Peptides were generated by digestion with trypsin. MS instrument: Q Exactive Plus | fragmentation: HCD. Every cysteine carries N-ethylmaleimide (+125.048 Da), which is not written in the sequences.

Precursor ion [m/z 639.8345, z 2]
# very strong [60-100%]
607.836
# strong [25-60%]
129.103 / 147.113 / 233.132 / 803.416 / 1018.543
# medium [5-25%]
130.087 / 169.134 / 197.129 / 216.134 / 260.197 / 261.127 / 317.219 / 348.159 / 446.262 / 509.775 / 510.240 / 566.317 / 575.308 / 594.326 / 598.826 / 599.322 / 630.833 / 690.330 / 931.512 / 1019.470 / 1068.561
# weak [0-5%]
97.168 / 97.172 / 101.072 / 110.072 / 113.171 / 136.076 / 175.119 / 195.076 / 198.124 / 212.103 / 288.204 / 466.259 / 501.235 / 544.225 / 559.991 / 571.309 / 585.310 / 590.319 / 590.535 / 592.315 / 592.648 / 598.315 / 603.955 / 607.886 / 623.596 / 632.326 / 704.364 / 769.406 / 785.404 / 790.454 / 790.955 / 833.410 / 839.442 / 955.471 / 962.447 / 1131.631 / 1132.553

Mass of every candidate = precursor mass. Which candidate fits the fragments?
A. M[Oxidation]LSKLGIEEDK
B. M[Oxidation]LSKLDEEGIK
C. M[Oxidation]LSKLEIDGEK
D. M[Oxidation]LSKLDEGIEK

B; M[Oxidation]LSKLDEEGIK. b and y ions matched in the spectrum: 12 for A, 21 for B, 12 for C and 16 for D.

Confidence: secure
Fragment annotation:
  129.103 y1-H2O
  130.087 y1-NH3
  147.113 y1
  197.129 b2-CH4SO
  198.124 internal SK-H2O
  216.134 internal SK
  233.132 a2
  260.197 y2
  261.127 b2
  317.219 y3
  348.159 b3
  446.262 y4
  466.259 y8²⁺
  501.235 b9-H2O²⁺
  509.775 y9²⁺
  510.240 b9²⁺
  566.317 y10²⁺
  575.308 y5
  607.836 prec-CH4SO²⁺
  630.833 prec-H2O²⁺
  690.330 y6
  704.364 b6
  769.406 b7-CH4SO
  785.404 y7-H2O
  803.416 y7
  833.410 b7
  931.512 y8
  955.471 b9-CH4SO
  962.447 b8
  1018.543 y9
  1019.470 b9
  1068.561 b10-CH4SO
  1131.631 y10
  1132.553 b10